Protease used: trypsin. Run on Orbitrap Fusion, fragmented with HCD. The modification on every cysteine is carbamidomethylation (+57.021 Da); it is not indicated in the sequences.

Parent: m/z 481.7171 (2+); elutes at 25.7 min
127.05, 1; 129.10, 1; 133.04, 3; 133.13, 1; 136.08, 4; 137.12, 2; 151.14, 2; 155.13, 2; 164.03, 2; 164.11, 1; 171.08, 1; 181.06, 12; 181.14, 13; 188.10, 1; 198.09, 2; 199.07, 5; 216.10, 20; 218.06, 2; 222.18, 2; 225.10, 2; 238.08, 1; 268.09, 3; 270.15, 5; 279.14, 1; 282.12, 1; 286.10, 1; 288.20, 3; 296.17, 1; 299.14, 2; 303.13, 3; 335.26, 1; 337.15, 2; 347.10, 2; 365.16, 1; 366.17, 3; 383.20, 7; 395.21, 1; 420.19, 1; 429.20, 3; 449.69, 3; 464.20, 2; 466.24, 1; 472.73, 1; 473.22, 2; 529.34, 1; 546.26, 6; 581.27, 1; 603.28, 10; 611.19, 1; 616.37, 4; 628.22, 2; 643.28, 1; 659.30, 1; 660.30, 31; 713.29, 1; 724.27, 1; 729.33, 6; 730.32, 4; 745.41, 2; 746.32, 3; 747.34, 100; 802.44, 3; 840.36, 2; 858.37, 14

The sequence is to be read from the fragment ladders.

The precursor ion (m/z 481.7171, charge 2+) has a neutral mass of 961.420 Da.

From a start of water plus a proton (19.018), the y ions read from the C-terminal end:
y1 181.14: +162.12 = R(+6.02)
y2 296.17: +115.03 = D
y3 383.20: +87.03 = S
y4 546.26: +163.06 = Y
y5 603.28: +57.02 = G
y6 660.30: +57.02 = G
y7 747.34: +87.04 = S
Going from the last y ion to the whole peptide (MH+): 215.09 = a mass that would fit N + T, or Q + S

b series (read from the N-terminus; start 1.007, a proton):
b2 216.10: +215.09 = a mass that would fit N + T, or Q + S
b3 303.13: +87.03 = S

Sequence with mass gaps: <215.09>SGGYSDR[+6.0201].

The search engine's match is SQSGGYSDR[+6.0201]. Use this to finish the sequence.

The gap of 215.09 is SQ, calculated 215.091.
Calculated mass 961.420 Da; observed 961.420 Da.

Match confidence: 99%
What each peak is: 747.34: y7+; 660.30: y6+; 216.10: b2+; 858.37: y8-NH3+; 181.14: y1+; 603.28: y5+; 383.20: y3+; 729.33: y7-H2O+; 546.26: y4+; 199.07: b2-NH3+; 136.08: imm. Y; 429.20: y8-H2O++; 366.17: y3-NH3+; 303.13: b3+; 198.09: b2-H2O+; 188.10: a2+; 286.10: b3-NH3+; 164.11: y1-NH3+; 279.14: y2-NH3+; 296.17: y2+; 643.28: y6-NH3+